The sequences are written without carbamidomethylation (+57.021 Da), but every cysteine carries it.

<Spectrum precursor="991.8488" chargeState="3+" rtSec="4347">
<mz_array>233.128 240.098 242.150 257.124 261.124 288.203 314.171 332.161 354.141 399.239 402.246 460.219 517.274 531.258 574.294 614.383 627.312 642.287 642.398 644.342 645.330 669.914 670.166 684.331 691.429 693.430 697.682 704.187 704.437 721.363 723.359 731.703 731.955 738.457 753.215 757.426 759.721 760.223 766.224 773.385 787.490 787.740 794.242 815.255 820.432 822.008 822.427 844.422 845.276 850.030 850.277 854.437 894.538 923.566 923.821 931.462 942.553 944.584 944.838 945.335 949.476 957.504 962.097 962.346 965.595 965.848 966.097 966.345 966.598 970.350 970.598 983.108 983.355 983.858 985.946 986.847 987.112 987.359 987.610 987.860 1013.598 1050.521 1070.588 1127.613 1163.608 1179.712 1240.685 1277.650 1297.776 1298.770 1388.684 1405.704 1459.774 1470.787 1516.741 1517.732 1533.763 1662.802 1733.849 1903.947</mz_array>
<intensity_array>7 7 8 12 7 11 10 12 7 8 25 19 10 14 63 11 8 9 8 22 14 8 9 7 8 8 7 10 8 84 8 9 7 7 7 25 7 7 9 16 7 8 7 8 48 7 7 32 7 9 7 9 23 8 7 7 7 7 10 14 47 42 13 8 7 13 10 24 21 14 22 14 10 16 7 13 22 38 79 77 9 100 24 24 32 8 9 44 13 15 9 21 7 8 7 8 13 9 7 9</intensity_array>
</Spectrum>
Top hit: IAEPYAQALIGLAQ[Deamidated]QQNLTEVFGDNLR (confidence 0.90); alternatively IAEPYAQALIGLAQQ[Deamidated]QNLTEVFGDNLR (confidence 0.10)
Localization is not certain.
Monoisotopic mass: 2972.5244 Da; Bond coverage: 20 of 26; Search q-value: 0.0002; Source protein: ATP synthase subunit delta (atpH, P27180); Protein positions: 10-36; Order taken from the database: I1-E3, P4-A6, F22-G23, L26-R27
Matched peaks under the best match: int. PY-CO (233.128) | int. GLA (242.150) | int. QQ (257.124) | int. PY (261.124) | y2 (288.203) | b3 (314.171) | int. PYA (332.161) | y3 (402.246) | int. PYAQ (460.219) | y4 (517.274) | int. PYAQA (531.258) | b6-H2O (627.312) | int. PYAQAL (644.342) | b6 (645.330) | y6 (721.363) | b7 (773.385) | y7 (820.432) | b8 (844.422) | y8-H2O (931.462) | y8 (949.476) | b9 (957.504) | y9 (1050.521) | b10 (1070.588) | b11 (1127.613) | y10 (1163.608) | b12 (1240.685) | y11 (1277.650) | y12-NH3 (1388.684) | y12 (1405.704) | y13-NH3 (1516.741) | y13-NH3 M+1 (1517.732) | y13 (1533.763) | y14 (1662.802) | y15 (1733.849) | y17 (1903.947)

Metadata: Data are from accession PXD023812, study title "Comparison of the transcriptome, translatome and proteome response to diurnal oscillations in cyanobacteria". The sample under study is from Synechocystis sp. PCC 6803 substr. GT-I. Sample conditions: strain: PCC 6803 substrain GT-I; material: cells; medium: BG-11; setting: turbidostat photobioreactor, artificial day-night light regime, 7% CO2. Proteins were cut into peptides with trypsin. Instrument: Q Exactive HF (fragmentation by HCD).